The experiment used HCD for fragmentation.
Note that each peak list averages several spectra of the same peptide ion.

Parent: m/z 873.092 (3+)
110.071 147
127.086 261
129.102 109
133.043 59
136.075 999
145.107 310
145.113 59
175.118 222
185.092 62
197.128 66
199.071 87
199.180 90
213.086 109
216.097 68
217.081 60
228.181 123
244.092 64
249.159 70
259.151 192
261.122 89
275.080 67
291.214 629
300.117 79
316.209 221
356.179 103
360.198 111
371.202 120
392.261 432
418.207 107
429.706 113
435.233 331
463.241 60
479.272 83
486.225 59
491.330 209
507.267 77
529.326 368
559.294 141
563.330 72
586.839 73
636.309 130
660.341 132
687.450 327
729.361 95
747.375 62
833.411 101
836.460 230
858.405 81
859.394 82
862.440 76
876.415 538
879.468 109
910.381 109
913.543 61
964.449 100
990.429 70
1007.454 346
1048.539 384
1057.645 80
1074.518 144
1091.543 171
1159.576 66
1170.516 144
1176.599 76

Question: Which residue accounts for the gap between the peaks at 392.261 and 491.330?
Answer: A gap of 99.069 fits valine (V), residue mass 99.068.

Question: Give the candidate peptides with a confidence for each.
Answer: (+144.10)-NTFEC(+57.02)NIC(+57.02)FDDVRDPVVTK(+144.10)
Confidence in the match: confident

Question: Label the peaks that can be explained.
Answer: y1 +K(+144.10) (291.214), y2 +T (392.261), y3 +V (491.330), y5 +PV (687.450), y8 +VRD (1057.645), y8++ (529.326), y9++ +D (586.839), b1 +(+144.10)-N (259.151), b2 +T (360.198), b3 +F (507.267), b4 +E (636.309), b6 +C(+57.02)N (910.381), a3 (479.272), int. DVR (371.202), int. DDVR (486.225), imm C(cam) (133.043), tag ion (145.107)

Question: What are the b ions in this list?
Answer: b1, b2, b3, b4 and b6.